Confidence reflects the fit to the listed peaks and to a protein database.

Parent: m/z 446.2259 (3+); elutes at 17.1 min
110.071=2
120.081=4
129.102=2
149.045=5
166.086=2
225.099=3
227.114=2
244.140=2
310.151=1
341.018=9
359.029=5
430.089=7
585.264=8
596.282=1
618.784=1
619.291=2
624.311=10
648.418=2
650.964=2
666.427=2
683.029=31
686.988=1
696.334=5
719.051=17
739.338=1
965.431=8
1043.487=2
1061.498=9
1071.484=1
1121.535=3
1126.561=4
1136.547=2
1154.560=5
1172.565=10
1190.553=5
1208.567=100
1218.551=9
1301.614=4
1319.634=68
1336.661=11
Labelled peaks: 166.09 is y1, 624.31 is y5, 739.34 is y6, 965.43 is y8, 1121.54 is y9, 1208.57 is y10, 1190.55 is y10-H2O, 696.33 is b6-NH3, 1154.56 is b10-NH3, 1336.66 is precursor, 120.08 is immonium F
Proposed sequence: KSRPEDQRSSF
Confidence in the match: confident
Also possible: none in contention
Formula: C55H89N19O20
Error: +2.0 ppm
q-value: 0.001
From protein: BLOC-2 complex member HPS5 (HPS5, Q9UPZ3)
Location: 899-909
Organism: Homo sapiens
Neutral mass: 1335.656 Da
Residues the ladder does not order: P4-E5, Q7-S10

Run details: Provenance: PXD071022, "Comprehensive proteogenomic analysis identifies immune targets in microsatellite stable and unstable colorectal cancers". The sample originates from Homo sapiens. No protease step here; the peptides were measured undigested. Instrument = Orbitrap Ascend.